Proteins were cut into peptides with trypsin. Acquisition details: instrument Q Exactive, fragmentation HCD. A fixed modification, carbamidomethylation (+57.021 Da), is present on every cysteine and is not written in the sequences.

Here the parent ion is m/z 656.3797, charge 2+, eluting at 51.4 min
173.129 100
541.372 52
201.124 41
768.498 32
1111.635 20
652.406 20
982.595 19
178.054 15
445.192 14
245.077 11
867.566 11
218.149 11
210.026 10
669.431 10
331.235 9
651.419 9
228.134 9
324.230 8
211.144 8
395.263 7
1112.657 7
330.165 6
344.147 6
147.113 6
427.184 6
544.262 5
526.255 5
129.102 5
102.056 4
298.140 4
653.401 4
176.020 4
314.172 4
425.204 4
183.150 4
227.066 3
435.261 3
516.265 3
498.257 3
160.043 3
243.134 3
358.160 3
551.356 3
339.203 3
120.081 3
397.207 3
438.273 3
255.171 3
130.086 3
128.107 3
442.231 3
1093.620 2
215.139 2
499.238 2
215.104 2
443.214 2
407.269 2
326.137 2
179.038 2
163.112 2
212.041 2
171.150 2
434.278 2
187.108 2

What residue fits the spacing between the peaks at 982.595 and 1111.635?
The difference is 129.040, which corresponds to glutamate (E), residue mass 129.043.

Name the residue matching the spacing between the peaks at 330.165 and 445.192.
The spacing comes out at 115.027. That corresponds to aspartate (D), residue mass 115.027.

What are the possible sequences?
SLEDVVQPIIAK, firm, 99%

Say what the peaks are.
  102.056 E immonium
  129.102 y1-H2O
  130.086 y1-NH3
  147.113 y1
  173.129 a2
  183.150 internal-PI-CO
  187.108 internal-DV-CO
  201.124 b2
  211.144 internal-PI
  215.104 internal-DV
  215.139 internal-LE-CO
  218.149 y2
  227.066 internal-ED-H2O
  228.134 internal-VQ
  243.134 internal-LE
  245.077 internal-ED
  314.172 internal-DVV
  324.230 internal-PII
  326.137 internal-EDV-H2O
  330.165 b3
  331.235 y3
  339.203 internal-QPI
  344.147 internal-EDV
  358.160 internal-LED
  395.263 internal-PIIA
  427.184 b4-H2O
  438.273 internal-VQPI
  442.231 internal-DVVQ
  443.214 internal-EDVV
  445.192 b4
  516.265 a5
  526.255 b5-H2O
  541.372 y5
  544.262 b5
  652.406 y6-NH3
  669.431 y6
  768.498 y7
  867.566 y8
  982.595 y9
  1093.620 y10-H2O
  1111.635 y10

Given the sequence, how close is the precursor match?
The deviation from the calculated m/z of 656.3796 is +0.2 ppm.